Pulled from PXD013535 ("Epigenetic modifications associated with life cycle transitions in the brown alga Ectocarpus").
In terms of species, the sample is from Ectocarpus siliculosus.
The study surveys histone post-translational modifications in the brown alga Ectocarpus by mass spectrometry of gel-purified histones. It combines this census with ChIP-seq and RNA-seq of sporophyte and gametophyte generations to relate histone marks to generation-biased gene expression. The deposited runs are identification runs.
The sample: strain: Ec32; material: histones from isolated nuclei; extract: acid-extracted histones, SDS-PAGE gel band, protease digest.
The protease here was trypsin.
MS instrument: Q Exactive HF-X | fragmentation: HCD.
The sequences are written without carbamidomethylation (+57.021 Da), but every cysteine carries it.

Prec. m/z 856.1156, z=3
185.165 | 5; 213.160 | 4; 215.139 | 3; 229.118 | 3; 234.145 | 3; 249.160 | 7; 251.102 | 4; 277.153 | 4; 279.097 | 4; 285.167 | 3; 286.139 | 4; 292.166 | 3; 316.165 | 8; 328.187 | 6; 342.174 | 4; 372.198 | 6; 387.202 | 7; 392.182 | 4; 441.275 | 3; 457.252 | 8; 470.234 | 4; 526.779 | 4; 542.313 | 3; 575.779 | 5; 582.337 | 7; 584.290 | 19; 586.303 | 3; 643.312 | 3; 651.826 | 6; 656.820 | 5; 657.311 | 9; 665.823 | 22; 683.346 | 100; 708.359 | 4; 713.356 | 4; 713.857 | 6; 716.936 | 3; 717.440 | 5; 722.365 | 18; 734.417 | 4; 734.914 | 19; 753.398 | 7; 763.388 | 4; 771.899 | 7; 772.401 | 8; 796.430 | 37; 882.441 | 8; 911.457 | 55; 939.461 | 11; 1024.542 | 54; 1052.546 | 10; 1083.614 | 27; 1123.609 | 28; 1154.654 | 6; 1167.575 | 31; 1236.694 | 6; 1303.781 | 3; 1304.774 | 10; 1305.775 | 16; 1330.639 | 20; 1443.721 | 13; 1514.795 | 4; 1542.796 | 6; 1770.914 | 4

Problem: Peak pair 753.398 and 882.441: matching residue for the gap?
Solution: The step is 129.043; glutamate (E) has residue mass 129.043 and matches it.

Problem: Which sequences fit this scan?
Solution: RQSPLGNEGIDYLVLDIPEQGPR
Chance of being right: 0.99

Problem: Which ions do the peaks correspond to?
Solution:
185.165: int(LV-CO)
213.160: int(LV)
229.118: int(ID)
249.160: int(YL-CO)
251.102: int(DY-CO)
277.153: int(YL)
279.097: int(DY)
285.167: b_2
286.139: int(GID)
328.187: int(VLD)
342.174: y_6++
372.198: b_3
392.182: int(IDY)
457.252: y_4
470.234: b_9++
526.779: b_10++
575.779: b_11-NH3++
582.337: b_5
584.290: b_11++
656.820: b_12-H2O++
657.311: b_12-NH3++
665.823: b_12++
683.346: y_6
713.356: b_13-H2O++
713.857: b_13-NH3++
722.365: b_13++
753.398: b_7
763.388: b_14-NH3++
771.899: b_14++
772.401: b_14++ 13C
796.430: y_7
882.441: b_8
911.457: y_8
939.461: b_9
1024.542: y_9
1052.546: b_10
1123.609: y_10
1167.575: b_11
1236.694: y_11
1330.639: b_12
1443.721: b_13
1514.795: y_13
1542.796: b_14
1770.914: b_16